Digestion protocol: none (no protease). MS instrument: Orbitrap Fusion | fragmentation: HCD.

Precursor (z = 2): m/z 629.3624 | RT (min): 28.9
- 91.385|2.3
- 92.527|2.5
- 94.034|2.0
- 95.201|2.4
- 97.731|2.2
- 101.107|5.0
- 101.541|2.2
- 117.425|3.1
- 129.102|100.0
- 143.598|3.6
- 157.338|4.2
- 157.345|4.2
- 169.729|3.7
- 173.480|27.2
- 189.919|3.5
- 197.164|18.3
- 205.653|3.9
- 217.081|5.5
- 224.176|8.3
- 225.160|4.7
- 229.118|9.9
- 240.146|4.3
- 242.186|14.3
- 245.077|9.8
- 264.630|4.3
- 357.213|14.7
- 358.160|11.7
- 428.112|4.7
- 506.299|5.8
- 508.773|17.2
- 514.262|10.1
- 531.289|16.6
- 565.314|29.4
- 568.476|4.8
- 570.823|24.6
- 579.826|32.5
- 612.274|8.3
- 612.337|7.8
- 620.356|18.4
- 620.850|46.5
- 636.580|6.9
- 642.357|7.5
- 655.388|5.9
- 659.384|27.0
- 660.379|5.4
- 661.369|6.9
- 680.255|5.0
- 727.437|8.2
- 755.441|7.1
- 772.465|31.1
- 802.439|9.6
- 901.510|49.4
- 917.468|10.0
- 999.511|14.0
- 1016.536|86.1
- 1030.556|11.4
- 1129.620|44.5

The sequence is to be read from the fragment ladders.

The neutral mass is 1256.710 Da for the 2+ precursor at m/z 629.3624.

y series read C-terminus first; origin at water plus a proton (19.018):
y ion 531.289: +512.271 = residues not identified by this step
y ion 659.384: +128.095 = K
y ion 772.465: +113.081 = L/I
y ion 901.510: +129.045 = E
y ion 1016.536: +115.026 = D
y ion 1129.620: +113.084 = L/I
Between the last y ion and the whole peptide (MH+): 128.10 = K

The b series goes from the N-terminus, and its starting value is a proton (1.007):
b2 242.186: +241.179 = perhaps K + L/I (order unknown)
b3 357.213: +115.027 = D
b ion 727.437: +370.224 = residues not identified by this step
Difference between MH+ less water and the last b ion: 512.27 = residues not identified by this step

Combined: KLDELK<gap 512.271>. These steps give only the mass of each gap. Any L could be I.

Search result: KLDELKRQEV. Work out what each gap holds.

Gap 512.271 -> RQEV (512.271)
Whole peptide: calculated 1256.709 Da, measured 1256.710.

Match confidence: 99%
Peak identities: y8 at 1016.536; y7 at 901.510; p-NH3²⁺ at 620.850; y9 at 1129.620; y6 at 772.465; y9²⁺ at 565.314; y5 at 659.384; b9²⁺ at 570.823; p-H2O²⁺ at 620.356; y8²⁺ at 508.773; y4 at 531.289; b3 at 357.213; b2 at 242.186; y8-NH3 at 999.511; y3-NH3 at 358.160; y4-NH3 at 514.262; y2-H2O at 229.118; internal DE at 245.077; b2-H2O at 224.176; b6 at 727.437; y5-NH3 at 642.357; y6-NH3 at 755.441; b8²⁺ at 506.299; internal DE-CO at 217.081; a1 at 101.107; b2-NH3 at 225.160